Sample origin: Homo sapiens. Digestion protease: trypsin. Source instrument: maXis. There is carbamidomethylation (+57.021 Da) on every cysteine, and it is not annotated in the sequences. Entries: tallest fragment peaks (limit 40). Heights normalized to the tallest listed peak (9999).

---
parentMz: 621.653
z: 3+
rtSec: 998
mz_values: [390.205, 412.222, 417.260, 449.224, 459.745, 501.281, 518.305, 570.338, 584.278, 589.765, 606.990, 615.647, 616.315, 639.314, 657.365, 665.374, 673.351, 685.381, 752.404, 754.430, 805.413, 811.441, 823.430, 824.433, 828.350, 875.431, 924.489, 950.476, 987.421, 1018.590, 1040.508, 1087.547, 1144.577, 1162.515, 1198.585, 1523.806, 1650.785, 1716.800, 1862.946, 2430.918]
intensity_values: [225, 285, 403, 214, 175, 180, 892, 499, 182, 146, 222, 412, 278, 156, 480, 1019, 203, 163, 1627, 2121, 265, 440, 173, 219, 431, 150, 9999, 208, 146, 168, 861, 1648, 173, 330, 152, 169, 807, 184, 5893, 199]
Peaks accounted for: 412.222 -> y7(2+), 417.260 -> y3, 501.281 -> y4-NH3, 518.305 -> y4, 615.647 -> parent-H2O(3+), 665.374 -> y5, 752.404 -> y6, 823.430 -> y7, 824.433 -> b6, 875.431 -> y14(2+), 1040.508 -> b8, 1198.585 -> b10, 1650.785 -> y13, 1862.946 -> parent
Likeliest peptide: LVYREYTDASFTNRK (0.99)
Modified residues: none
Cleavages seen: 8 of 14
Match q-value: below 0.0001
From protein: Ceruloplasmin (CP, P00450)
Position in protein: 423-437
Taxon: Homo sapiens